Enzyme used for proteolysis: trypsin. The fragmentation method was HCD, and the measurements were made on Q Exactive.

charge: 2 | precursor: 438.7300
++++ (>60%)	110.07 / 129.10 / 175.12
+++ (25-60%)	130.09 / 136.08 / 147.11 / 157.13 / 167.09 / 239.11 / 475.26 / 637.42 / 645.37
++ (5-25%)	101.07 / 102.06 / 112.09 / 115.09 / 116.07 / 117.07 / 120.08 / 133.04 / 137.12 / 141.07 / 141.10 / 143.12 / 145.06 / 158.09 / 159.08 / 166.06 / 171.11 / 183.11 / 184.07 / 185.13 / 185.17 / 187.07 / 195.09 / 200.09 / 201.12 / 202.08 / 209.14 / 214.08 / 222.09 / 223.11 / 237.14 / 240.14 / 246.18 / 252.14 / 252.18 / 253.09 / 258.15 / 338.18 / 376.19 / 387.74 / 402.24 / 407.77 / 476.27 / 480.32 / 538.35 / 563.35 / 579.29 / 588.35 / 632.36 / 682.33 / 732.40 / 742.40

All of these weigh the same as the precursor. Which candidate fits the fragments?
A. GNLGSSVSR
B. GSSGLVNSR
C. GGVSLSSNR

B, GSSGLVNSR. The b and y ion matches total 1 for A, 7 for B and 2 for C.

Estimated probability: 99%
Fragment matches:
- 112.09: R-NH3 immonium
- 117.07: a2
- 145.06: b2
- 158.09: y1-NH3
- 175.12: y1
- 214.08: b3-H2O
- 240.14: internal SGL-H2O
- 258.15: internal SGL
- 376.19: y3
- 475.26: y4
- 588.35: y5
- 645.37: y6
- 732.40: y7